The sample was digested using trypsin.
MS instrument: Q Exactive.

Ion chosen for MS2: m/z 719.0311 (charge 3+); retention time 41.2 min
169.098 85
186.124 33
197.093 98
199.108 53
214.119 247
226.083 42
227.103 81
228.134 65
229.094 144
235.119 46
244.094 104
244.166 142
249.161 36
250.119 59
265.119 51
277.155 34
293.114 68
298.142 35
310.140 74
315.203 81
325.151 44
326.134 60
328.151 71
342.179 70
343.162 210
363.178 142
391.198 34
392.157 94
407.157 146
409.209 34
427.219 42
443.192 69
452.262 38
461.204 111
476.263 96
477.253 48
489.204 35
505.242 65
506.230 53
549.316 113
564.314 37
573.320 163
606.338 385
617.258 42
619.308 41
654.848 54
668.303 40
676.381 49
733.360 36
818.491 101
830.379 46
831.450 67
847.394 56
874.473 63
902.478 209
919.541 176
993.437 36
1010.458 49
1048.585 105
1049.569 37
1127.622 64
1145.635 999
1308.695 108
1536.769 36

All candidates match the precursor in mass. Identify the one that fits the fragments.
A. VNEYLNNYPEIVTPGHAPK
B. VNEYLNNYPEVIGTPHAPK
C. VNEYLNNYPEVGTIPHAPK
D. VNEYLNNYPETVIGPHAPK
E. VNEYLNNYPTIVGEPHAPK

D, peptide VNEYLNNYPETVIGPHAPK. b and y ions matched in the spectrum: 18 for A, 18 for B, 18 for C, 20 for D and 17 for E.

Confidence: 0.99
What each peak is:
ion	m/z
y2	244.166
y3	315.203
y4	452.262
y5	549.316
y6	606.338
y8	818.491
y9	919.541
y10	1048.585
y11	1145.635
y11^2	573.320
y12	1308.695
y12^2	654.848
y14	1536.769
b2	214.119
b3	343.162
b4	506.230
b5	619.308
b6	733.360
b7	847.394
b8	1010.458
y11-H2O	1127.622
y11-H2O^2	564.314
b2-NH3	197.093
b3-H2O	325.151
b3-NH3	326.134
b4-NH3	489.204
b7-NH3	830.379
b8-NH3	993.437
a2	186.124
int. AP	169.098
int. PE-CO	199.108
int. NE-H2O	226.083
int. PE	227.103
int. LN	228.134
int. NN	229.094
int. PH	235.119
int. NE	244.094
int. YL-CO	249.161
int. EY-CO	265.119
int. YL	277.155
int. EY	293.114
int. PET-H2O	310.140
int. PET	328.151
int. LNN	342.179
int. GPHA	363.178
int. YLN	391.198
int. NNY	392.157
int. NEY	407.157
int. PETV	427.219
int. YLNN	505.242